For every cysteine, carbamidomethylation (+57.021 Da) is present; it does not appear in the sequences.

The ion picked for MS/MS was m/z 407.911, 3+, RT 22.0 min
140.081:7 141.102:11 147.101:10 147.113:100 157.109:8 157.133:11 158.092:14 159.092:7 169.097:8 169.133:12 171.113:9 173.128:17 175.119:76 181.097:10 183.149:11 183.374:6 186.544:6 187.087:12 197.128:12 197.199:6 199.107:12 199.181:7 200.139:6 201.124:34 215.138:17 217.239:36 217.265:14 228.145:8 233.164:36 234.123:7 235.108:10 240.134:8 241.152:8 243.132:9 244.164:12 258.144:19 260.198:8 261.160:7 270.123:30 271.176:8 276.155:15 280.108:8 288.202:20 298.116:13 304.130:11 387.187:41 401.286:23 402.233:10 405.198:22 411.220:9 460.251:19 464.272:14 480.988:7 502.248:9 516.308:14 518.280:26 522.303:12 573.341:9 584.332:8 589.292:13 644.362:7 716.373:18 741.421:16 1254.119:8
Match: RAPRPQDLIR - near certain, 99%
Mods: none
Chemical formula: C52H92N20O14
Calculated mass: 1220.7102 Da
Cleavages seen: 7 of 9
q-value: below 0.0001
Protein: Signal recognition particle subunit SRP68 (SRP68, A0A3Q1LNK7)
Location: 417-426
Organism: Bos taurus
Neutral mass: 1220.711 Da
Annotation:
- 175.119: y1
- 401.286: y3
- 288.202: y2
- 741.421: y6
- 516.308: y4
- 464.272: b4-NH3
- 158.092: y1-NH3
- 402.233: parent-NH3+++
- 411.220: b7++
- 271.176: y2-NH3
- 228.145: b2
- 241.152: b4++
- 157.109: y1-H2O
- 644.362: y5

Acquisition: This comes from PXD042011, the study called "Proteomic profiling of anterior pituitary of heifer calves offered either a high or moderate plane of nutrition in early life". Sampled organism(s): Bos taurus. Sample details: material: anterior pituitary; time: 21 weeks of age. The digest was prepared with trypsin. Measured on Q Exactive HF (HCD).